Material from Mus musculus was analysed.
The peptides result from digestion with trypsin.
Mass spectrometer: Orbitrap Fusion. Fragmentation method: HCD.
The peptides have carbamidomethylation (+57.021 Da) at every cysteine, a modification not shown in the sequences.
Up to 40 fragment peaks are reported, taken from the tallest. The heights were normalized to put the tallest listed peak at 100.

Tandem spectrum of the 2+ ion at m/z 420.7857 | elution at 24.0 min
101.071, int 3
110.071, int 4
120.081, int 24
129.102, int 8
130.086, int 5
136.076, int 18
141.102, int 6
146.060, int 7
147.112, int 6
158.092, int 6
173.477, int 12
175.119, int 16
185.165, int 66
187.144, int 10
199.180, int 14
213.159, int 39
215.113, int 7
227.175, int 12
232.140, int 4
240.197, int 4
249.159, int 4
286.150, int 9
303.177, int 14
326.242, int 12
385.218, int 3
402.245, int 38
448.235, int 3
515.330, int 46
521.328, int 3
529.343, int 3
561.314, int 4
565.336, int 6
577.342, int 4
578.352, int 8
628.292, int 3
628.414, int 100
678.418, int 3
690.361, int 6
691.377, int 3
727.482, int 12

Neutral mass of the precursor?
In daltons, 839.557, from (m/z − 1.00728) × 2.

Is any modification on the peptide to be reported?
No modifications to list.

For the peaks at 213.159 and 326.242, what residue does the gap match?
It works out to 113.083, which fits leucine or isoleucine (L/I) (residue mass 113.084).

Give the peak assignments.
628.414	y_6
185.165	a_2
515.330	y_5
213.159	b_2
402.245	y_4
175.119	y_1
199.180	int LL-CO
303.177	y_3
727.482	y_7
326.242	b_3
227.175	int LL
286.150	y_3-NH3
215.113	y_2-NH3
158.092	y_1-NH3
232.140	y_2
385.218	y_4-NH3

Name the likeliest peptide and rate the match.
LVLLVAGR - near certain

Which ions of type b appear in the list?
b2 and b3.

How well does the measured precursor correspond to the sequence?
Since the calculated m/z is 420.7869, the error works out to -2.9 ppm.

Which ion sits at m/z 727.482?
m/z 727.482: y_7, the last 7 residues (VLLVAGR), charge 1+.

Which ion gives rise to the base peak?
The annotation at m/z 628.414 is y_6, which stands for the last 6 residues (LLVAGR), charge 1+.